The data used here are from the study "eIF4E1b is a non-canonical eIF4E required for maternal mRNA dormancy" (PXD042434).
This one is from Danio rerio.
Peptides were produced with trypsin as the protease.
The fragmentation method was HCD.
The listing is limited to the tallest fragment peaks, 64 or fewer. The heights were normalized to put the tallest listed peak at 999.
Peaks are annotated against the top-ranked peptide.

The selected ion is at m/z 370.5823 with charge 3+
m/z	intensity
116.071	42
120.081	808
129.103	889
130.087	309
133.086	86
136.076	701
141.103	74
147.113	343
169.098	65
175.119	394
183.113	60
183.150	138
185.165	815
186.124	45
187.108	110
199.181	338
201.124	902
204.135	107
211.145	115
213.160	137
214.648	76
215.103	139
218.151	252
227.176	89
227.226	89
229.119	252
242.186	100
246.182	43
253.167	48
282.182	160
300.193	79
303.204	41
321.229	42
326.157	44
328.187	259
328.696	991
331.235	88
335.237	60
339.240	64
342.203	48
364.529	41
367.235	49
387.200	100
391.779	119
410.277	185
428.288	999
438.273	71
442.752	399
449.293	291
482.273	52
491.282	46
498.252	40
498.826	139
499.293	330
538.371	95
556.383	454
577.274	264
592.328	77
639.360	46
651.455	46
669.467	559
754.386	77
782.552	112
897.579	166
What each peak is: y1-H2O+ 129.103, y1-NH3+ 130.087, y1+ 147.113, PL-CO internal 183.150, a2+ 185.165, VD-CO internal 187.108, II-CO internal 199.181, y2-NH3+ 201.124, PL internal 211.145, b2+ 213.160, y4++ 214.648, VD internal 215.103, y2+ 218.151, II internal 227.176, DI internal 229.119, IK internal 242.186, PLA internal 282.182, a3+ 300.193, b3+ 328.187, y3+ 331.235, y6++ 335.237, IKP internal 339.240, DII internal 342.203, y7++ 391.779, y4-H2O+ 410.277, y4+ 428.288, y8++ 449.293, y9++ 498.826, y5+ 556.383, y6+ 669.467, y7+ 782.552, y8+ 897.579
Possible peptides:
- LVDIIKPLAK (secure, 99%)
Modifications: none
Molecular formula: C53H96N12O13
Calculated mass: 1108.7220 Da
Backbone bonds with an ion: 9 of 9
From protein: Trifunctional purine biosynthetic protein adenosine-3 isoform X1 (gart, A0AC58JEW7)
Position in protein: 451-460
Species: Danio rerio
Precursor neutral mass: 1108.725 Da
Order taken from the database: none